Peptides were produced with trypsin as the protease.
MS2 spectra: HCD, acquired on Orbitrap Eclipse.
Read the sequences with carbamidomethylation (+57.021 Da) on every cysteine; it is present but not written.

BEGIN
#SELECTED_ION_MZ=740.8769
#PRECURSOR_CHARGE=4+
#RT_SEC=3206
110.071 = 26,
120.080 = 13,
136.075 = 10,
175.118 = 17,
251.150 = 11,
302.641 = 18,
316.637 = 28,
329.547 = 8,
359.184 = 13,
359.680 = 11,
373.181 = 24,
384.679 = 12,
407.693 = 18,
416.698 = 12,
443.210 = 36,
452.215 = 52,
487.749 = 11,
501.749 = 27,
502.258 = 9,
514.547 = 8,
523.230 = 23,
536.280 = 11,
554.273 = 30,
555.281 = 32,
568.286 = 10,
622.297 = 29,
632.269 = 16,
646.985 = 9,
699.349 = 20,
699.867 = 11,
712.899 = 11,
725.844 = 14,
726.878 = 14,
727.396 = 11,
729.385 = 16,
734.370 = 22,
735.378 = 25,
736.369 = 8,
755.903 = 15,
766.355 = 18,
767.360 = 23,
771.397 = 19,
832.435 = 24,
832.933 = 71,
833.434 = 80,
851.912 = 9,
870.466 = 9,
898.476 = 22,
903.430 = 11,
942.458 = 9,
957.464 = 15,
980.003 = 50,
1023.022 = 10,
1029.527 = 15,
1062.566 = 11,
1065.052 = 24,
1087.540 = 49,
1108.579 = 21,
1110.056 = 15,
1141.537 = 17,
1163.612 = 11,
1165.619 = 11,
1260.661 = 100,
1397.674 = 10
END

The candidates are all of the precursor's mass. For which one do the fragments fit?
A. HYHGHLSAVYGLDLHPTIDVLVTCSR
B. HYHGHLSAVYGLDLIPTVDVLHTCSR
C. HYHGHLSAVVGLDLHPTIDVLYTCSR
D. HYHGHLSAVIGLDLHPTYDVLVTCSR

(A)

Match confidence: 99%
Marked peaks: 110.071 imm H, 136.075 imm Y, 175.118 y1, 251.150 int(HL), 302.641 y5-H2O²⁺, 316.637 b5²⁺, 359.184 y6-H2O²⁺, 359.680 y6-NH3²⁺, 373.181 b6²⁺, 407.693 b7-H2O²⁺, 416.698 b7²⁺, 443.210 b8-H2O²⁺, 452.215 b8²⁺, 501.749 b9²⁺, 523.230 y4, 622.297 y5, 632.269 b5, 725.844 b13²⁺, 735.378 y6, 736.369 p-H2O⁴⁺, 755.903 y13²⁺, 898.476 y16²⁺, 903.430 b8, 980.003 y17²⁺, 1029.527 y18²⁺, 1062.566 y9, 1065.052 y19²⁺, 1108.579 y20²⁺, 1163.612 y10, 1260.661 y11